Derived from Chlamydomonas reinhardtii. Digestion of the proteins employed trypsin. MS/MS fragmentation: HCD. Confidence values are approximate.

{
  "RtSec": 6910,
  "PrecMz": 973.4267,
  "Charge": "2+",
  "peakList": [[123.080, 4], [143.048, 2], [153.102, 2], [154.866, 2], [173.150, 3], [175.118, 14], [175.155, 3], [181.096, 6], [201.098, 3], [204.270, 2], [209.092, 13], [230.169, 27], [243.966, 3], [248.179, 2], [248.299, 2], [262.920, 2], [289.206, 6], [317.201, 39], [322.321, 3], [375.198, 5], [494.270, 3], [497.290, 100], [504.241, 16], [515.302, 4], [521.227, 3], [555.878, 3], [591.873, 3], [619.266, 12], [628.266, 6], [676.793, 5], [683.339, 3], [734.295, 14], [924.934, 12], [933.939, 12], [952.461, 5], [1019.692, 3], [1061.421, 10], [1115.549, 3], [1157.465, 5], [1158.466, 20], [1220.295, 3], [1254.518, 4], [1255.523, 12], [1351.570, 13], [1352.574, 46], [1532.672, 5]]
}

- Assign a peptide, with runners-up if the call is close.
  [TMT6plex]-SPT[Phospho]PPPGPGDDDEAER
Confidence: 98%

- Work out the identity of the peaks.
    497.290 b3-98
  317.201 b1
  230.169 whole tag
  504.241 y4
  175.118 y1
  734.295 y6
  1351.570 y13
  619.266 y5
  289.206 a1
  1157.465 y11
  375.198 y3
  1254.518 y12

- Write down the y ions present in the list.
  y1, y3, y4, y5, y6, y11, y12 and y13.